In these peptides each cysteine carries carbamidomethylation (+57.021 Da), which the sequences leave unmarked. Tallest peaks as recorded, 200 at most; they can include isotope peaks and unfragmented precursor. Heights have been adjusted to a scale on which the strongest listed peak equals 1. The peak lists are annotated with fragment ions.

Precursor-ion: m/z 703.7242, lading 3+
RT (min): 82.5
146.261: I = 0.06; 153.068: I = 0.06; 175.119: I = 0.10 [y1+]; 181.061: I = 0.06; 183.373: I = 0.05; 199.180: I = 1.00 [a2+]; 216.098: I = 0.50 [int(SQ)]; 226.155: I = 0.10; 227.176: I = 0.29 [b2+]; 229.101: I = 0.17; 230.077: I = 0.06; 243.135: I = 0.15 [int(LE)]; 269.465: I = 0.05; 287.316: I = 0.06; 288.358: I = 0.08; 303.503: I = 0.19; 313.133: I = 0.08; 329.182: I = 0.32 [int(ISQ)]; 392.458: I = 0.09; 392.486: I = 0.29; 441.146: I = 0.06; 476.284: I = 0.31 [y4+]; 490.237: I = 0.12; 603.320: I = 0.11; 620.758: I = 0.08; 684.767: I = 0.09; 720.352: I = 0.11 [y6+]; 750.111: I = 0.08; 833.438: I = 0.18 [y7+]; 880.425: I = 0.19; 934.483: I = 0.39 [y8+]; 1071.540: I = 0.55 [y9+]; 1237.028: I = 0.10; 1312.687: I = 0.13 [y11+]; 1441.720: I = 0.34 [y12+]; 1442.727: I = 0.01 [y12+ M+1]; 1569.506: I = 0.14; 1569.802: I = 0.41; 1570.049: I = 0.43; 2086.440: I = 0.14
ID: LISQILELQHTLEDLSTR (very high, 99%)
Molecular formula: C92H157N25O31; Precursor mass error: +1.4 ppm; Explained intensity: 56%; Protein match: Short coiled-coil protein (A0A5K4F3J3); Residues: 38-55; Order taken from the database: S3-L6, L8-Q9, E13-D14, L15-T17

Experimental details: The sample under study is from Schistosoma mansoni. Experimental condition: material: esophageal fragment; time: adult, 45 days after mouse infection. Peptides were produced with trypsin as the protease.